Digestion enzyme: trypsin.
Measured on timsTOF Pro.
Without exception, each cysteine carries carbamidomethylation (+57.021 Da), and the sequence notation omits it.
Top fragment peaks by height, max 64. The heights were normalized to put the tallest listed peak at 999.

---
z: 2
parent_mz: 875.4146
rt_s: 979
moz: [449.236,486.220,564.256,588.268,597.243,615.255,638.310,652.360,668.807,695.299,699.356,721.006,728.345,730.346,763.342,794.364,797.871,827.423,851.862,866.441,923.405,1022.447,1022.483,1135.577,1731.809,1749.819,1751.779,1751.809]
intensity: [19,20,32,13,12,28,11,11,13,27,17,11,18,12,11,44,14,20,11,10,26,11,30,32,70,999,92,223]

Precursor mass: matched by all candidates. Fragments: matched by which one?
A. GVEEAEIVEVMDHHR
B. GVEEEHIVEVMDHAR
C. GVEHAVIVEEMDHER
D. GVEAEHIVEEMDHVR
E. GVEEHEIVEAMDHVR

A fits best. Totals of matched b and y ions: 11 for A, 3 for B, 0 for C, 1 for D and 3 for E.

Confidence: secure, 99%
Peak identities: 449.236: y3, 486.220: b5, 564.256: y4, 597.243: b6-H2O, 615.255: b6, 695.299: y5, 728.345: b7, 794.364: y6, 827.423: b8, 923.405: y7, 1022.483: y8, 1135.577: y9, 1749.819: precursor